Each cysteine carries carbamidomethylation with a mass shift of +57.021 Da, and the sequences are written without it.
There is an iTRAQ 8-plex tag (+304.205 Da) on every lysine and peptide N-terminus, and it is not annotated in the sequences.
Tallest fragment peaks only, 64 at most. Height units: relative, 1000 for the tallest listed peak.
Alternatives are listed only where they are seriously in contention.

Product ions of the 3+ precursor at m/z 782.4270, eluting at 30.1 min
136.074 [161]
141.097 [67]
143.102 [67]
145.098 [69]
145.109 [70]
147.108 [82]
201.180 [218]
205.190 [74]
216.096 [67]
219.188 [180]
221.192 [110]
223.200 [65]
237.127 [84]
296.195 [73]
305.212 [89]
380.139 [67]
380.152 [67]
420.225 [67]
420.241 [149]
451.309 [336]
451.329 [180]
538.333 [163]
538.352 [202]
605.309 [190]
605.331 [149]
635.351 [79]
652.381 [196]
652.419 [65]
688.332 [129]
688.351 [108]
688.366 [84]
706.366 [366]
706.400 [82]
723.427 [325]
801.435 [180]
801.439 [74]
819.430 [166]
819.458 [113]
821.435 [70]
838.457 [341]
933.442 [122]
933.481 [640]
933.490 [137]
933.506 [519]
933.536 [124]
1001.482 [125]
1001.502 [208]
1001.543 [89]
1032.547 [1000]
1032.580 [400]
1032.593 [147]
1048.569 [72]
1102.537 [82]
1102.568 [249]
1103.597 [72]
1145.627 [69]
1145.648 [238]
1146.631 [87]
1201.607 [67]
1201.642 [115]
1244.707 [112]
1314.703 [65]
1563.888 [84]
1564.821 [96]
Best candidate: NGQTLNVLVTYDANSK
Reliability: high, 99%
Competing matches: none found
Molecular formula: C88[13C]14H169N27[15N]2O33 | Theoretical neutral mass: 2344.2848 Da | Bond coverage: 8 of 15 | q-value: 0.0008 | From protein: Mannose/glucose-binding lectin (B4UWC8) | Protein positions: 194-209 | Observed mass: 2344.259 Da | Order taken from the database: N1-V7, S15-K16
Labelled peaks:
136.074 [161] = imm(Y)
141.097 [67] = unknown
143.102 [67] = unknown
145.098 [69] = unknown
145.109 [70] = unknown
147.108 [82] = unknown
201.180 [218] = unknown
205.190 [74] = unknown
216.096 [67] = unknown
219.188 [180] = unknown
221.192 [110] = unknown
223.200 [65] = unknown
237.127 [84] = unknown
296.195 [73] = unknown
305.212 [89] = whole tag
380.139 [67] = unknown
380.152 [67] = unknown
420.225 [67] = unknown
420.241 [149] = unknown
451.309 [336] = unknown
451.329 [180] = unknown
538.333 [163] = unknown
538.352 [202] = y2
605.309 [190] = unknown
605.331 [149] = unknown
635.351 [79] = unknown
652.381 [196] = y3
652.419 [65] = unknown
688.332 [129] = unknown
688.351 [108] = b4-NH3
688.366 [84] = unknown
706.366 [366] = unknown
706.400 [82] = y4-NH3
723.427 [325] = y4
801.435 [180] = unknown
801.439 [74] = b5-NH3
819.430 [166] = unknown
819.458 [113] = unknown
821.435 [70] = y5-NH3
838.457 [341] = y5
933.442 [122] = unknown
933.481 [640] = unknown
933.490 [137] = unknown
933.506 [519] = unknown
933.536 [124] = unknown
1001.482 [125] = unknown
1001.502 [208] = y6
1001.543 [89] = unknown
1032.547 [1000] = unknown
1032.580 [400] = unknown
1032.593 [147] = unknown
1048.569 [72] = unknown
1102.537 [82] = unknown
1102.568 [249] = y7
1103.597 [72] = unknown
1145.627 [69] = unknown
1145.648 [238] = unknown
1146.631 [87] = unknown
1201.607 [67] = unknown
1201.642 [115] = y8
1244.707 [112] = unknown
1314.703 [65] = y9
1563.888 [84] = unknown
1564.821 [96] = unknown

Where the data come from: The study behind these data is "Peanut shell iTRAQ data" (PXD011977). The analysed material came from Arachis hypogaea. Sample conditions: run type: fraction series; material: shell; extract: high-pH reversed-phase peptide fraction; itraq channels: mixed treatment conditions. The protease used was trypsin. Which instrument? TripleTOF 5600.